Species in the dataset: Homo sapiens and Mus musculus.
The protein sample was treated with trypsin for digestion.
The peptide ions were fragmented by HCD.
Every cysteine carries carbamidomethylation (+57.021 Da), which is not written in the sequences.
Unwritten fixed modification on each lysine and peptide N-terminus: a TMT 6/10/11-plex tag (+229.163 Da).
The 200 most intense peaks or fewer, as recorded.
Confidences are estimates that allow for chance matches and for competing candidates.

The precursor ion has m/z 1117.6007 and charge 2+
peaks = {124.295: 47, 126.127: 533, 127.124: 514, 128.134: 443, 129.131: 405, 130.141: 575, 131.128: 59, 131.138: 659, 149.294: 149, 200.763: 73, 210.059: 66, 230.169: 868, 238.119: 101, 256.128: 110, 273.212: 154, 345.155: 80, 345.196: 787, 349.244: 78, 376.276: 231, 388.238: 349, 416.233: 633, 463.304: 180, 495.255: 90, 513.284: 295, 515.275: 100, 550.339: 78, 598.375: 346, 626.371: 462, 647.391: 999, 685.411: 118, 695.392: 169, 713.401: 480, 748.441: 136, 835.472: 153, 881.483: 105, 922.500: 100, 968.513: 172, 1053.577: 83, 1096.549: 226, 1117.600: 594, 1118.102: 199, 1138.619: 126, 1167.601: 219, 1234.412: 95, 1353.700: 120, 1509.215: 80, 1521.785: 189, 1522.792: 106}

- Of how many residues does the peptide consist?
  19 amino acid residues.

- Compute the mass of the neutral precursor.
  The calculation (m/z − 1.00728) × 2 returns 2233.187 Da.

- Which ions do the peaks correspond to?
  376.276 y1 +K, 463.304 y2 +S, 550.339 y3 +S, 647.391 y4 +P, 748.441 y5 +T, 835.472 y6 +S, 922.500 y7 +S, 1096.549 y9 +SS, 1167.601 y10 +A, 1353.700 y12 +SV, 1521.785 y14 +PA, 345.196 b1 +D, 416.233 b2 +A, 513.284 b3 +P, 626.371 b4 +I, 713.401 b5 +S, 881.483 b7 +PA, 968.513 b8 +S, 1138.619 b10 +VA, 695.392 b5-H2O, 388.238 a2, 598.375 a4, 685.411 a5, 1117.600 p++, 238.119 internal SPA-H2O, 256.128 internal SPA, 230.169 tag ion, 126.127 reporter ion, 127.124 reporter ion, 128.134 reporter ion, 129.131 reporter ion, 130.141 reporter ion, 131.138 reporter ion, 1118.102 p++ M+1, 1522.792 y14 M+1

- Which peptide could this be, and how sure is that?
  1. DAPISPASVASSSSTPSSK	0.99